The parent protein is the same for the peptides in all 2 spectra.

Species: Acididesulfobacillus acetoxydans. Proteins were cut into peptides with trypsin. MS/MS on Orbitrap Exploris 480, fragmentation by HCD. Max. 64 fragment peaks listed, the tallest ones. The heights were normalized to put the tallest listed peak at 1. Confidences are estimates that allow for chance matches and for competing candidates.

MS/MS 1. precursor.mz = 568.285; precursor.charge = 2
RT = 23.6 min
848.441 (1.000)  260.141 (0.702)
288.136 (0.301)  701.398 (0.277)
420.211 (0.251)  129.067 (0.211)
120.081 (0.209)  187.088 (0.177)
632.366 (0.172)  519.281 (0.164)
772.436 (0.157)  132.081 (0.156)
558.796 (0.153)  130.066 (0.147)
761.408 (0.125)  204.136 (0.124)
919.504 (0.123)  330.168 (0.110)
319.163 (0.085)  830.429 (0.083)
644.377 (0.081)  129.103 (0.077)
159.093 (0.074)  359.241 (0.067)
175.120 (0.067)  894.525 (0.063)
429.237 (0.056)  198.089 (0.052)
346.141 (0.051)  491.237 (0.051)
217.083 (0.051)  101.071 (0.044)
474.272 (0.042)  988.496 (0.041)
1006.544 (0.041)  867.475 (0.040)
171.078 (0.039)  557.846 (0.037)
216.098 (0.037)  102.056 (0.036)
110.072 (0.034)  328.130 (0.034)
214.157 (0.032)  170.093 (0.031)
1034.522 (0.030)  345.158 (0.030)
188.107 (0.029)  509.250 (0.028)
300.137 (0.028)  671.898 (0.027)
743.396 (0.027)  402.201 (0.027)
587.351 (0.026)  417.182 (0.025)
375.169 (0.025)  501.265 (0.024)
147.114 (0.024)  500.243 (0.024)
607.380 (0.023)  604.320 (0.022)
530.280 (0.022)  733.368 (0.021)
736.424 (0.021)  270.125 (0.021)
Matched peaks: 147.114 y1; 204.136 y2; 319.163 y3; 420.211 y4; 519.281 y5; 260.141 y5++; 632.366 y6; 761.408 y7; 848.441 y8; 1034.522 y9; 288.136 b2; 375.169 b3; 129.103 y1-H2O; 402.201 y4-H2O; 501.265 y5-H2O; 743.396 y7-H2O; 830.429 y8-H2O; 509.250 y9-NH3++; 270.125 b2-H2O; 217.083 internal-SE; 330.168 internal-SEL; 429.237 internal-SELV; 102.056 imm(E); 159.093 imm(W)
Best match: TWSELVTDGK
Conf.: high
Probably co-isolated: QSFAGGLDAIR (2+), giving 175.120 y1; 216.098 b2; 359.241 y3; 474.272 y4; 587.351 y5; 644.377 y6; 701.398 y7; 772.436 y8; 919.504 y9; 1006.544 y10

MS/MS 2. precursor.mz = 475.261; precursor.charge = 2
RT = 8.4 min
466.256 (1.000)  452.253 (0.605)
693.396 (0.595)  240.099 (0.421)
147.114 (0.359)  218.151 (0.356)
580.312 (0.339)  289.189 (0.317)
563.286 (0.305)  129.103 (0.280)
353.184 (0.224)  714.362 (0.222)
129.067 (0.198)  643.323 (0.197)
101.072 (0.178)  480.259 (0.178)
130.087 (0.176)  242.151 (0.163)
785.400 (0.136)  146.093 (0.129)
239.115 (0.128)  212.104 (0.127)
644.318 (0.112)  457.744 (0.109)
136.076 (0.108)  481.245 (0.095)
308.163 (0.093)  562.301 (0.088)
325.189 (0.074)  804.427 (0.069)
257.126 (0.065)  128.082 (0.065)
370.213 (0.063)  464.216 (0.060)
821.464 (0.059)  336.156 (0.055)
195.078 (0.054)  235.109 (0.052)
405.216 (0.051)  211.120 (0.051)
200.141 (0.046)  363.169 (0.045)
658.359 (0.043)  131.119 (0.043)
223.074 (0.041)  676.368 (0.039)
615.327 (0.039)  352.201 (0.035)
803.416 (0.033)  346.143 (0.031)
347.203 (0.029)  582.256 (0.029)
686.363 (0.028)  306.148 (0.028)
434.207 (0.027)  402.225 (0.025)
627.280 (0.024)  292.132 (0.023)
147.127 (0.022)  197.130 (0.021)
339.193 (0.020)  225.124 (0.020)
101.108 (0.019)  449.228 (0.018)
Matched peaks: 147.114 y1; 218.151 y2; 289.189 y3; 452.253 y4; 580.312 y5; 693.396 y6; 347.203 y6++; 821.464 y7; 257.126 b2; 370.213 b3; 803.416 b7; 129.103 y1-H2O; 130.087 y1-NH3; 200.141 y2-H2O; 563.286 y5-NH3; 676.368 y6-NH3; 804.427 y7-NH3; 239.115 b2-H2O; 240.099 b2-NH3; 352.201 b3-H2O; 353.184 b3-NH3; 480.259 b4-H2O; 481.245 b4-NH3; 643.323 b5-H2O; 714.362 b6-H2O; 785.400 b7-H2O; 101.072 a1; 466.256 p-H2O++; 235.109 internal-YA; 242.151 internal-QL; 292.132 internal-QY; 306.148 internal-YAA; 363.169 internal-QYA; 405.216 internal-LQY; 434.207 internal-QYAA; 101.108 imm(K); 136.076 imm(Y)
Best match: QQLQYAAK
Conf.: very high

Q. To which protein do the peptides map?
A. Bacterial extracellular solute-binding protein (DEACI_0178, A0A8S0WDU3).

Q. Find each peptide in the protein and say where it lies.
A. TWSELVTDGK (183-192), QQLQYAAK (381-388).

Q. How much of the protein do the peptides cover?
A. 18 of the 436 residues, or 4%.